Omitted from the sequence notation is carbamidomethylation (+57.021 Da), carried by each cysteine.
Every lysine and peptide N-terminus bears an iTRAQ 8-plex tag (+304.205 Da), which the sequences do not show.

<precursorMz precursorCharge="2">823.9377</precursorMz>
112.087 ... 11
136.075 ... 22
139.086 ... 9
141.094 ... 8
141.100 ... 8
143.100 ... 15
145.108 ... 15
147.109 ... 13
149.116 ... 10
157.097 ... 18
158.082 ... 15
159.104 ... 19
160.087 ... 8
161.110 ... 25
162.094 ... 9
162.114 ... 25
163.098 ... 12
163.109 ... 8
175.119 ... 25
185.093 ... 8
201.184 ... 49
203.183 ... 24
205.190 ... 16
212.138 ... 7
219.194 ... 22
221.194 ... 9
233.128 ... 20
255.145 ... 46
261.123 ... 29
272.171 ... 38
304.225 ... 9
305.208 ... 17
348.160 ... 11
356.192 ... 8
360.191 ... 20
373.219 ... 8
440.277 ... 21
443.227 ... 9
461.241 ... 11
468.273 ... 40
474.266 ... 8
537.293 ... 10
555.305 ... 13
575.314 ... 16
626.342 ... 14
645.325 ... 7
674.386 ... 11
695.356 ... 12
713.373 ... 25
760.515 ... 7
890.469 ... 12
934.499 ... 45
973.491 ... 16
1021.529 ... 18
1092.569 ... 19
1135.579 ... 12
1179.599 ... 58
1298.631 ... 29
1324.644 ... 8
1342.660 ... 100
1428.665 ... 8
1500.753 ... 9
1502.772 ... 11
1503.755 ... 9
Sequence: YSASPYVTTTPR
Match confidence: confident
Other contenders: none
Modified residues: only the fixed ones
Monoisotopic mass: 1645.8618 Da
Mass error: -0.6 ppm
Intensity explained: 50%
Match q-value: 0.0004
From protein: Peptidase S59 domain-containing protein (PHATRDRAFT_45854, B7FYX5)
Organism: Phaeodactylum tricornutum
Observed mass: 1645.861 Da
Stretches of unproven order: P5-Y6
Peaks accounted for: 175.119 y(1), 272.171 y(2), 373.219 y(3), 474.266 y(4), 575.314 y(5), 674.386 y(6), 934.499 y(8), 1021.529 y(9), 1092.569 y(10), 1179.599 y(11), 468.273 b(1), 555.305 b(2), 626.342 b(3), 713.373 b(4), 973.491 b(6), 255.145 y(2)-17, 356.192 y(3)-17, 537.293 b(2)-18, 695.356 b(4)-18, 440.277 a(1), 157.097 int. SP-28, 185.093 int. SP, 233.128 int. PY-28, 261.123 int. PY, 360.191 int. PYV, 461.241 int. PYVT, 112.087 immonium R-17, 136.075 immonium Y

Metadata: The sample under study is from Phaeodactylum tricornutum. Digestion protease: trypsin. Recorded on LTQ Orbitrap Velos.